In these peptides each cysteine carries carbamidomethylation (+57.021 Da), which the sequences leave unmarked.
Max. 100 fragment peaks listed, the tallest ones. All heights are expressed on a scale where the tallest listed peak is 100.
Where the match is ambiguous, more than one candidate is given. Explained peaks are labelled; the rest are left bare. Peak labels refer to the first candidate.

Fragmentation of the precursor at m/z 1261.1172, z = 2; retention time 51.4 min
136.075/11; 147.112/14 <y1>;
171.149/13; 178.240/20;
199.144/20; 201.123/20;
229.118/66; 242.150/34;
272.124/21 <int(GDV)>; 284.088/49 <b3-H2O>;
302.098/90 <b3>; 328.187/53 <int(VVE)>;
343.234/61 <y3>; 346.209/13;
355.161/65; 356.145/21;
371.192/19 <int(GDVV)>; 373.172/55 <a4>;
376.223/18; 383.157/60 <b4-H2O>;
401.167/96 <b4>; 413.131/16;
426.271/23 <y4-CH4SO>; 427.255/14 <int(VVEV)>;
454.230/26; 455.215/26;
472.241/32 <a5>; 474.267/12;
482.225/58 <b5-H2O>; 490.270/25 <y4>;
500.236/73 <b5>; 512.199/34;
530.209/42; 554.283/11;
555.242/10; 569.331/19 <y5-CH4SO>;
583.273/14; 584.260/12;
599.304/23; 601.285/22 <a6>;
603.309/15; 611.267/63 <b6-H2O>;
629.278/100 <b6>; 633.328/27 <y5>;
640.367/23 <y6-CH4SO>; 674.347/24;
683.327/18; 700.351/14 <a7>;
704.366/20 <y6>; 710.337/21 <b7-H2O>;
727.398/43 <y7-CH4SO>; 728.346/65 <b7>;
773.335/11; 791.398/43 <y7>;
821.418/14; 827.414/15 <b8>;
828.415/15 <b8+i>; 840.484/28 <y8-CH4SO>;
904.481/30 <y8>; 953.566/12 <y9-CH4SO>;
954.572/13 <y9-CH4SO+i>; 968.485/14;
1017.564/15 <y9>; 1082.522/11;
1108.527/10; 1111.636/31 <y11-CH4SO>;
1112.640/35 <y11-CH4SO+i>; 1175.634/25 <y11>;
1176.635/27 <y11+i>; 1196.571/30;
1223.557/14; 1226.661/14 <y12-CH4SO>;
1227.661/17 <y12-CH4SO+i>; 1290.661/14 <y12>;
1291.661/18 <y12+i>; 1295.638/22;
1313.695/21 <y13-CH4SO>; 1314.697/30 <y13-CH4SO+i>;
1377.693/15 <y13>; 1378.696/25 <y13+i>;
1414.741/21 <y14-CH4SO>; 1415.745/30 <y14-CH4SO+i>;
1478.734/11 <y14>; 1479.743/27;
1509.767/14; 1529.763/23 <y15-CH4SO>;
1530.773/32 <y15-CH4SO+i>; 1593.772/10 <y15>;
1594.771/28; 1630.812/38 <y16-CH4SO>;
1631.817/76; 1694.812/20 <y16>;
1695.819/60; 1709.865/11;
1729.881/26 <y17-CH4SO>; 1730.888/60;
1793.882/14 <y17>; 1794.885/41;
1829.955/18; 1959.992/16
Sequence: EGDVVEVVTDTSDGTILSAE[+14.0157]M[+15.9949]PVK (0.90)
Modified residues: methylation on E20 and oxidation on M21 | Explained intensity: 63% | Bonds covered: 19 of 23 | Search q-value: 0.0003 | Stretches of unproven order: E1-D3, G14-T15, P22-V23

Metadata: The sample is from Prevotella intermedia ATCC 25611 = DSM 20706. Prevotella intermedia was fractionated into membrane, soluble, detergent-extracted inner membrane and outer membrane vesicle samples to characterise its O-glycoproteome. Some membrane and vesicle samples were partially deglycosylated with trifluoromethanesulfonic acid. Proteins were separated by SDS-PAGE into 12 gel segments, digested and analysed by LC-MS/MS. Sample conditions: strain: ATCC 25611. Cleavage enzyme: trypsin. Run on Orbitrap Fusion Lumos, fragmented with HCD.